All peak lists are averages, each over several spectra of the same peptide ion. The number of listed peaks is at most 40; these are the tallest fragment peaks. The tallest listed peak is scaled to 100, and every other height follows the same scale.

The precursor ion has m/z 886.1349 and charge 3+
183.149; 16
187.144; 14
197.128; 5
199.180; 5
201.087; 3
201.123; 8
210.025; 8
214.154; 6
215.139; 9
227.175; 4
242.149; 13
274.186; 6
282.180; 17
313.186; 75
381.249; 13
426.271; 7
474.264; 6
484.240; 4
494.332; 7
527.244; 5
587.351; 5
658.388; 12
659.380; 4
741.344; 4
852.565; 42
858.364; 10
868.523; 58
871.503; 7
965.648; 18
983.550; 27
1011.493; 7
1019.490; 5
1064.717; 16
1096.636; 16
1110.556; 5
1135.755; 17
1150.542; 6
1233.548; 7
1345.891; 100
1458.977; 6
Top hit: TLPSVNEMAELFDIIDPIAIAEVR [high]
Modifications: none; Formula: C119H194N28O38S; Monoisotopic mass: 2655.3830 Da; Share of listed intensity explained: 30%; Bond coverage: 8 of 23; From protein: Aminopeptidase N (pepN, P04825); Residues the ladder does not order: T1-L2, P3-I14, P17-I18, A21-E22, V23-R24
Fragment assignments: 868.523 = y8, 983.550 = y9, 282.180 = internal-PIA, 1096.636 = y10, 187.144 = a2, 658.388 = y6, 215.139 = b2, 474.264 = y4, 274.186 = y2, 197.128 = b2-H2O, 587.351 = y5, 527.244 = internal-PSVNE, 659.380 = y6 isotope

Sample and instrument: Taxonomy: Escherichia coli. The fragmentation method was HCD.